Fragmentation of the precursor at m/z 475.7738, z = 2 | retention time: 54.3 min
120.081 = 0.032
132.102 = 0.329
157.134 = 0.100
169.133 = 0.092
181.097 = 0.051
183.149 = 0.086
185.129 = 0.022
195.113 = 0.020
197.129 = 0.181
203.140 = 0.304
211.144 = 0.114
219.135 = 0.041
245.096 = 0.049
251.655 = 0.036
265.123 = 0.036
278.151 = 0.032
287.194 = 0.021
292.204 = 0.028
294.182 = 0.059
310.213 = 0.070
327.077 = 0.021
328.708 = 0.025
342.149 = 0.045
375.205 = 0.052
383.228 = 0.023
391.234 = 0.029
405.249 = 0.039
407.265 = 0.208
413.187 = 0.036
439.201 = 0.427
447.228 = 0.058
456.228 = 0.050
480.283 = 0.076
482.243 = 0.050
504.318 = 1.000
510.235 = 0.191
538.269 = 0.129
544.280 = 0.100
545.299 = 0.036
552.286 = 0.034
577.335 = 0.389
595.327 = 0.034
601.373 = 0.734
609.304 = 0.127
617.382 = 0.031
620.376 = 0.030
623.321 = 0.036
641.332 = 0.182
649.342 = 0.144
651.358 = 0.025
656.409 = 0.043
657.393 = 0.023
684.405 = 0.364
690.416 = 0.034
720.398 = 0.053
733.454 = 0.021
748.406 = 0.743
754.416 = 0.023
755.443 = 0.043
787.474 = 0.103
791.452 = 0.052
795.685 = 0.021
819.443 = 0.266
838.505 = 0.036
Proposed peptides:
1. VPLPPPM[+15.9949]AI - 99%
Formula: C45H75N9O11S
Theoretical neutral mass: 949.5307 Da
Precursor mass error: +2.5 ppm
Share of listed intensity explained: 83%
Source protein: Triple functional domain protein (TRIO, O75962)
Ions assigned: 504.318 b(5), 748.406 b(7), 601.373 b(6), 439.201 int. PPPM[+15.9949], 577.335 y(6)-CH4SO, 684.405 b(7)-CH4SO, 132.102 y(1), 203.140 y(2), 819.443 b(8), 407.265 b(4), 510.235 int. PPPM[+15.9949]A, 641.332 y(6), 197.129 b(2), 649.342 int. PLPPPM[+15.9949], 211.144 int. PL, 787.474 y(8)-CH4SO, 544.280 y(5), 169.133 a(2), 183.149 int. PL-CO, 480.283 y(5)-CH4SO, 310.213 b(3), 447.228 y(4), 791.452 a(8), 245.096 int. PM[+15.9949], 342.149 int. PPM[+15.9949], 755.443 b(8)-CH4SO, 405.249 int. PLPP, 413.187 int. PPM[+15.9949]A, 690.416 y(7)-CH4SO, 292.204 b(3)-H2O, 383.228 y(4)-CH4SO, 754.416 y(7), 185.129 y(2)-H2O, 195.113 int. PP

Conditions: Biological source: Homo sapiens. Sample conditions: strain: C1R.B*07:02; material: B-lymphoblastoid cells; genotype: transfected with HLA-B*07:02; treatment: uninfected; extract: HLA class I peptides immunopurified with W6/32 antibody; fraction: pool 4. No protease was used to prepare these peptides. Instrument for these spectra: Q Exactive.